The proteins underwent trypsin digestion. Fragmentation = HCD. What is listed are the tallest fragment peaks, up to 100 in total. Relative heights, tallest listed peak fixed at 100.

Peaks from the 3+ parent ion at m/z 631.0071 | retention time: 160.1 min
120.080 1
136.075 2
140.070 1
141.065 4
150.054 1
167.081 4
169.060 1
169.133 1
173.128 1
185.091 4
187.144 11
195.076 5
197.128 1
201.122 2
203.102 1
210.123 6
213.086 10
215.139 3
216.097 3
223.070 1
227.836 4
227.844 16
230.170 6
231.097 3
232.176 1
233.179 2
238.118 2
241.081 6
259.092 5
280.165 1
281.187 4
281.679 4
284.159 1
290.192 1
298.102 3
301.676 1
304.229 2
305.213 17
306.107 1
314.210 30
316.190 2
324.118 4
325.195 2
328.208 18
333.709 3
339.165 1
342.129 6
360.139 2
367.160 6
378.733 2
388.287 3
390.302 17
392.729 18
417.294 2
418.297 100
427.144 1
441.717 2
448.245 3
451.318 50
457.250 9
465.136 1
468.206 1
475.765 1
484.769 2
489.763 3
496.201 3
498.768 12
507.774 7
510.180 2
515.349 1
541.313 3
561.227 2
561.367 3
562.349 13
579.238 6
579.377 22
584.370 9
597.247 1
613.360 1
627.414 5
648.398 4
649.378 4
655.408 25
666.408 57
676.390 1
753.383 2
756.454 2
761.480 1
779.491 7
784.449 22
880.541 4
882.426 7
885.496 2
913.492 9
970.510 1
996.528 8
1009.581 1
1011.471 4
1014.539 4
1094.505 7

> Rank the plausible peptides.
[TMTpro]-LPS[Phospho]AEETLSQK[TMTpro]
Confidence: 0.99

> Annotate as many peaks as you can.
451.318 (y1+), 579.377 (y2+), 290.192 (y2++), 666.408 (y3+), 333.709 (y3++), 779.491 (y4+), 880.541 (y5+), 1009.581 (y6+), 418.297 (b1+), 515.349 (b2+), 753.383 (b4+), 882.426 (b5+), 1011.471 (b6+), 561.367 (y2-H2O+), 562.349 (y2-NH3+), 281.679 (y2-NH3++), 648.398 (y3-H2O+), 649.378 (y3-NH3+), 325.195 (y3-NH3++), 761.480 (y4-H2O+), 584.370 (b3-H3PO4+), 655.408 (b4-H3PO4+), 784.449 (b5-H3PO4+), 913.492 (b6-H3PO4+), 1014.539 (b7-H3PO4+), 1094.505 (b7-H2O+), 390.302 (a1+), 173.128 (int(LS-CO)), 187.144 (int(TL-CO)), 197.128 (int(TL-H2O)), 201.122 (int(LS)), 203.102 (int(ET-CO)), 213.086 (int(ET-H2O)), 215.139 (int(TL)), 216.097 (int(SQ)), 231.097 (int(ET)), 241.081 (int(EE-H2O)), 259.092 (int(EE)), 342.129 (int(EET-H2O)), 360.139 (int(EET)), 465.136 (int(PS[Phospho]AE)), 305.213 (intact tag)

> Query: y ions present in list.
y1, y2, y3, y4, y5 and y6.

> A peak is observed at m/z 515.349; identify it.
At m/z 515.349: b2+, corresponding to the first 2 residues (LP), charge 1+.

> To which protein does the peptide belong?
Zinc finger protein 507 (ZNF507, Q8TCN5), residues 402 to 412.